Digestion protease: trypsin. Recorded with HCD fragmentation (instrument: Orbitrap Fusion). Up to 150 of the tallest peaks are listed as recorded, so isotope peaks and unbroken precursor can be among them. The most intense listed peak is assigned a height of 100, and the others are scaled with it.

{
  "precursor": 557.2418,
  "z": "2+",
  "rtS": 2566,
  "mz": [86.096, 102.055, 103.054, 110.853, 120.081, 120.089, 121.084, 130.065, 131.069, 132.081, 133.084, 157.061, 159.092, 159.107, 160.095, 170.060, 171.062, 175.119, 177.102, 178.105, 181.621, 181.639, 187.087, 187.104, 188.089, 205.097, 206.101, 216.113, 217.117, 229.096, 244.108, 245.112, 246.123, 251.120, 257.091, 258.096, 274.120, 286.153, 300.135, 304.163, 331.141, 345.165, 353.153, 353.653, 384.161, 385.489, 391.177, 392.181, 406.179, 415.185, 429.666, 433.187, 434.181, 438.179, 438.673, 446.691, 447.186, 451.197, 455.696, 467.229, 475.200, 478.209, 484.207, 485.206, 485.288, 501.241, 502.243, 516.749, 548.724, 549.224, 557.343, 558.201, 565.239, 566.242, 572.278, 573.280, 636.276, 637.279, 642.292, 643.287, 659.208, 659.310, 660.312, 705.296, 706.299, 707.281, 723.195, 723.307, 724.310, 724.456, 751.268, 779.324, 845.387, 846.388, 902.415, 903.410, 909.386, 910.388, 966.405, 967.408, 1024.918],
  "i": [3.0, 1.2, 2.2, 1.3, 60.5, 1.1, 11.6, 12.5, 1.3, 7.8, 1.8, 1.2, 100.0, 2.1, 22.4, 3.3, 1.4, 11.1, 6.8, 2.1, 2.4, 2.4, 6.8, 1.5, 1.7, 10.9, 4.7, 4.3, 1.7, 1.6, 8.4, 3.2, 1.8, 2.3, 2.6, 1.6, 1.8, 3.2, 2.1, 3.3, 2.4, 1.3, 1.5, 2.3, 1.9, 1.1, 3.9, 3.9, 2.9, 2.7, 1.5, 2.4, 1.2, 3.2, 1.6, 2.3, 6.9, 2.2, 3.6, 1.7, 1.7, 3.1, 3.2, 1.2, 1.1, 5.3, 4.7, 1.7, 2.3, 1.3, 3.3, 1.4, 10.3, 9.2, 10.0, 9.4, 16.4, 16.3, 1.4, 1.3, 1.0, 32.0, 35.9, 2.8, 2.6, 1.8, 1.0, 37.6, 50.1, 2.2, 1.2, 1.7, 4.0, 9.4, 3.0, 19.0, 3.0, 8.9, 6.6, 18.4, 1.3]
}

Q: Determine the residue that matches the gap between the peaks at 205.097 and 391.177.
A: They sit 186.080 apart, and that matches tryptophan (W) (residue mass 186.079).

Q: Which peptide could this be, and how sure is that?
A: FGWSANM(+15.99)ER
Est. probability: 99%

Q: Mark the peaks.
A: 159.092 imm(W), 120.081 imm(F), 723.307 y6, 659.310 y6-64, 160.095 imm(W) 13C, 636.276 y5, 121.084 imm(F) 13C, 175.119 y1, 205.097 b2, 565.239 y4, 572.278 y5-64, 244.108 GW internal, 187.087 b2-18, 177.102 a2, 966.405 y8, 501.241 y4-64, 216.113 GW-28 internal, 845.387 y7-64, 391.177 b3, 304.163 y2, 245.112 GW internal 13C, 286.153 y2-18, 478.209 b4, 909.386 y7, 902.415 y8-64, 705.296 y6-18, 706.299 y6-18 13C, 433.187 y3-18, 331.141 GWS internal, 548.724 prec-17^2, 446.691 y7-17^2, 451.197 y3, 178.105 a2 13C, 274.120 y4-18^2, 475.200 y8-17^2, 188.089 b2-18 13C, 353.153 y6-18^2, 549.224 prec-17^2 13C, 102.055 imm(E)